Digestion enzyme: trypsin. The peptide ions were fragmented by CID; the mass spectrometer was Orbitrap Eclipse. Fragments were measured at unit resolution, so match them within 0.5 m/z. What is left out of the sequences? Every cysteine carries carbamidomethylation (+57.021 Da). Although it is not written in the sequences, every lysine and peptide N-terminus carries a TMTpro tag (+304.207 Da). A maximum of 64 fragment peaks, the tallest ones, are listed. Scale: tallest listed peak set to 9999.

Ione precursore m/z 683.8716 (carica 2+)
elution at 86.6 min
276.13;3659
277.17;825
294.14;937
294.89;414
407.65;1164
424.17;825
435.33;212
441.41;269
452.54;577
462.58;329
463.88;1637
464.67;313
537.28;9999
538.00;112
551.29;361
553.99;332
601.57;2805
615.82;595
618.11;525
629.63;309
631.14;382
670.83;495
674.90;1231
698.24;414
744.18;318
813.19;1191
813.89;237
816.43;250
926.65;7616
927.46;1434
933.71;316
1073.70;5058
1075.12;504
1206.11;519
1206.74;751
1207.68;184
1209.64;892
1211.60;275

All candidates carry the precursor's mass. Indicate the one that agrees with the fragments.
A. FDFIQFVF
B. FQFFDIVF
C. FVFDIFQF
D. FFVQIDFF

FVFDIFQF, labeled C. Ion matches (b and y): 1 for A, 1 for B, 10 for C and 2 for D.

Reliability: secure, 99%
What each peak is:
276.13 y2-H2O
294.14 y2
424.17 a1 or y3-NH3
441.41 y3
537.28 y4-NH3
551.29 b2
674.90 precursor-H2O^2+
698.24 b3
813.19 b4
816.43 y6
926.65 b5
927.46 b5 M+1
1073.70 b6